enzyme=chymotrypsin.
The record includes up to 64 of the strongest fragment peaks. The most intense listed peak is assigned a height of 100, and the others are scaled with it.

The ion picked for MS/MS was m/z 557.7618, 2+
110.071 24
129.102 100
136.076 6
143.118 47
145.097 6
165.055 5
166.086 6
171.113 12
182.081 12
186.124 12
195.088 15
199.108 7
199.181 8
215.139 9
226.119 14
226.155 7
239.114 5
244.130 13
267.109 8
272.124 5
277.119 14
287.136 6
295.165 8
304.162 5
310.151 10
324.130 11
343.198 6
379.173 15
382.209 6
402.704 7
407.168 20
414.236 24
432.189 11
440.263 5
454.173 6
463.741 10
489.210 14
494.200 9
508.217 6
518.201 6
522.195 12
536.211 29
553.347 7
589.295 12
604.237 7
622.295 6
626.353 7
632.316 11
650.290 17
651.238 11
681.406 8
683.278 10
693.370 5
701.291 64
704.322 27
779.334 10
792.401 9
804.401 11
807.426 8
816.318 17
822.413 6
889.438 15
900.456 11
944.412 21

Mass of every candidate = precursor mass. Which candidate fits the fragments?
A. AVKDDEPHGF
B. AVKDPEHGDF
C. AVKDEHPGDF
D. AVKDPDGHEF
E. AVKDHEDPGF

Result: D, AVKDPDGHEF.

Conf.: confident
What each peak is: {"110.071": "Imm-H", "143.118": "a2", "166.086": "y1", "171.113": "b2", "277.119": "y2-H2O", "324.130": "GHE internal", "343.198": "VKD internal", "407.168": "PDGH internal", "414.236": "b4", "432.189": "y3", "489.210": "y4", "536.211": "PDGHE internal", "604.237": "y5", "683.278": "y6-H2O", "701.291": "y6", "816.318": "y7", "944.412": "y8"}